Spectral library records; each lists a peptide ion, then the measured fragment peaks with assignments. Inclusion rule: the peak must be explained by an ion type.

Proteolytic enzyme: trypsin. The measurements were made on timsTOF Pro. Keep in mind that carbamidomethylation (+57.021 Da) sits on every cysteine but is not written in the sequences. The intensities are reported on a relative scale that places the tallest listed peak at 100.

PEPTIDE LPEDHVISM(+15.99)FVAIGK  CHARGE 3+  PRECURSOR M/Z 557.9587
317.215 : 5 y3
388.258 : 4 y4
479.182 : 11 int. PEDH
578.250 : 28 int. PEDHV
592.266 : 5 b5
593.276 : 9 b10^2+
634.386 : 15 y6
663.339 : 15 a6
666.844 : 10 y12^2+
691.340 : 10 b6
699.367 : 9 y13-64^2+
717.418 : 7 y7-64
731.365 : 8 y13^2+
868.449 : 26 y8
873.434 : 8 b8-18
1558.787 : 100 y14
Chance of being right: 99%